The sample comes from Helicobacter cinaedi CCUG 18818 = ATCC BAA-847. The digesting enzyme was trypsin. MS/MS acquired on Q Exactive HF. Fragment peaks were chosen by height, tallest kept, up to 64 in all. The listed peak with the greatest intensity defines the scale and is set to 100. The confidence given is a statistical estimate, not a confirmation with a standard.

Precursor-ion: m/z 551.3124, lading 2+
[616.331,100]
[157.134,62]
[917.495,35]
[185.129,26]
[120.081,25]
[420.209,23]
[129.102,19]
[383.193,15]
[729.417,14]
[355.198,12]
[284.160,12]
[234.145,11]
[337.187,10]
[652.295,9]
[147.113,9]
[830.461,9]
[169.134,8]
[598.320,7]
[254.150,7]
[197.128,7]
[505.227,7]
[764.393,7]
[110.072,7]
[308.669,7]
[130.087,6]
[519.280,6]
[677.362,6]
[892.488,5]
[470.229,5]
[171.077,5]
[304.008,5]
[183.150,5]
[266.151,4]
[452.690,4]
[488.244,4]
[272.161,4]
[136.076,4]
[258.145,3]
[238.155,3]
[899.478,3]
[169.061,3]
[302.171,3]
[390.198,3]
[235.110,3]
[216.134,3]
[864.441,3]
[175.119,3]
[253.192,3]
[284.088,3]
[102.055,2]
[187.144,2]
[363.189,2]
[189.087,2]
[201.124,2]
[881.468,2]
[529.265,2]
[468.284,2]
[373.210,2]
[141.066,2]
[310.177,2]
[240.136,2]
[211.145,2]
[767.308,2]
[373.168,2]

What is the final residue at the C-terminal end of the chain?
K (lysine).

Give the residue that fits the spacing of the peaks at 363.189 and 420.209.
Between the peaks lies a gap of 57.020, matching glycine (G), for which the residue mass is 57.021.

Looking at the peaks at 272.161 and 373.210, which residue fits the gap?
Subtraction gives 101.049, which matches the residue mass of threonine (T) (101.048).

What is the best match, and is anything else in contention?
1. ALSTLPVGESK, confident, 99%

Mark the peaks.
147.113 y1
234.145 y2
363.189 y3
420.209 y4
519.280 y5
616.331 y6
308.669 y6^2
729.417 y7
830.461 y8
917.495 y9
185.129 b2
272.161 b3
373.210 b4
129.102 y1-18
130.087 y1-17
216.134 y2-18
598.320 y6-18
899.478 y9-18
254.150 b3-18
355.198 b4-18
468.284 b5-18
157.134 a2
169.134 internal-PV-28
171.077 internal-ST-18
183.150 internal-LP-28
189.087 internal-ST
197.128 internal-PV
201.124 internal-LS
211.145 internal-LP
284.160 internal-LST-18
302.171 internal-LST
383.193 internal-PVGE
470.229 internal-PVGES
102.055 imm(E)

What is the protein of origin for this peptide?
Peptidase M16 inactive domain protein (HCCG_00891, A0ABN0B9U6), residues 215 to 225 (shared; other genes: 1).

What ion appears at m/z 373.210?
You are looking at b4 at m/z 373.210, which corresponds to the first 4 residues (ALST), charge 1+.